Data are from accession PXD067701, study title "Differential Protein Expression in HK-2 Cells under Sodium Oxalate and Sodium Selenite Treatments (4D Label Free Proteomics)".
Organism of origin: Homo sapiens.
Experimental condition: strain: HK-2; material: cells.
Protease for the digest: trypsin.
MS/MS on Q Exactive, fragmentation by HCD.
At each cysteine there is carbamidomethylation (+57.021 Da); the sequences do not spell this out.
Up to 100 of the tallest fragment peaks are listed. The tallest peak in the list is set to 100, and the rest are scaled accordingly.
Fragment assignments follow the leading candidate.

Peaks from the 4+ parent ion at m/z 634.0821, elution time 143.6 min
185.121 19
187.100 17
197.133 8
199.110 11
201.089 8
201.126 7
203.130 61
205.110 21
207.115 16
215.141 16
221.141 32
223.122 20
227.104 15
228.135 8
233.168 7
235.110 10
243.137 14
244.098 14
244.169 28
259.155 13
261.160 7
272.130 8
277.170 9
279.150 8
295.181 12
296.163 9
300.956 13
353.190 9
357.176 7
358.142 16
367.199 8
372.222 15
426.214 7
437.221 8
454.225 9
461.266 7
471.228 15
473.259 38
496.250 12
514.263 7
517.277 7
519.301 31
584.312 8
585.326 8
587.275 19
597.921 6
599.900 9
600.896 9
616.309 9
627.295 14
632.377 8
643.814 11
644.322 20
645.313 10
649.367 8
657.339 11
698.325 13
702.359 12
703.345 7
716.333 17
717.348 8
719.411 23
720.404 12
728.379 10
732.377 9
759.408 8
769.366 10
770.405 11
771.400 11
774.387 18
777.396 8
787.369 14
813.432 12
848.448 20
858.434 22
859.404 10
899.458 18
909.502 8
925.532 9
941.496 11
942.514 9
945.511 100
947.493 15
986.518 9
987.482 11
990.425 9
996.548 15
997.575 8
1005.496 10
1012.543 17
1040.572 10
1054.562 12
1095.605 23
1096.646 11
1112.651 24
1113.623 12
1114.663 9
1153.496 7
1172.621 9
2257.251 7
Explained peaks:
- 244.169: y2 +PK
- 372.222: y4 +GA
- 519.301: y5 +F
- 632.377: y6 +I
- 719.411: y7 +S
- 848.448: y8 +E
- 945.511: y9 +P
- 473.259: y9^2+
- 1172.621: y11 +NL
- 243.137: b2 +EL
- 514.263: b5 +AAE
- 716.333: b7 +MA
- 787.369: b8 +A
- 1005.496: b10 +AF
- 1040.572: y10-H2O
- 296.163: b3-H2O
- 367.199: b4-H2O
- 496.250: b5-H2O
- 627.295: b6-H2O
- 698.325: b7-H2O
- 769.366: b8-H2O
- 987.482: b10-H2O
- 215.141: a2
- 357.176: int LNE
Sequence: ELAAEMAAAFLNENLPESIFGAPK
Conf.: 90%
Calculated mass: 2532.2570 Da; Precursor error: +16.7 ppm; Share of listed intensity explained: 32%; Bonds covered: 13 of 23; Organism: Homo sapiens; Measured neutral mass: 2532.299 Da